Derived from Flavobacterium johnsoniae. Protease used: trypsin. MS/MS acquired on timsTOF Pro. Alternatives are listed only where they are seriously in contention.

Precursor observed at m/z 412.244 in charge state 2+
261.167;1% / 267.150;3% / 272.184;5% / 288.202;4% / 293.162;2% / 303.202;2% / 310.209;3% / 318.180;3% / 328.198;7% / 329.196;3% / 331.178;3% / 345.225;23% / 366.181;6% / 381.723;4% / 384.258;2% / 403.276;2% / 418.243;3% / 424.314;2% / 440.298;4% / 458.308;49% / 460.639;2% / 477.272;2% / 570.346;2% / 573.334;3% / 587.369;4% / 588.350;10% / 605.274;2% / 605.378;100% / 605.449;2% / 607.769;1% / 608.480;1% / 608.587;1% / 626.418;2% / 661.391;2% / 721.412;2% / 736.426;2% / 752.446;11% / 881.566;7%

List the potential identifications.
#1 AFFIGLR | 99%

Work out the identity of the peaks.
y(5): 605.378
y(4): 458.308
y(3): 345.225
y(6): 752.446
y(5)-NH3: 588.350
y(3)-NH3: 328.198
b(3): 366.181
y(2): 288.202
y(4)-H2O: 440.298
internal FIG: 318.180

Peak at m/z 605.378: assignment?
The ion y(5) accounts for m/z 605.378: the last 5 residues (FIGLR), charge 1+.

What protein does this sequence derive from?
Methyltransferase domain-containing protein (SAMN05444388_108180, A0A1M5RKL3), residues 255 to 261 (other genes whose proteins hold it: 1).

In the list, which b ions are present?
b3.

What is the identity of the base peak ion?
That peak, m/z 605.378, is y(5): the last 5 residues (FIGLR), charge 1+.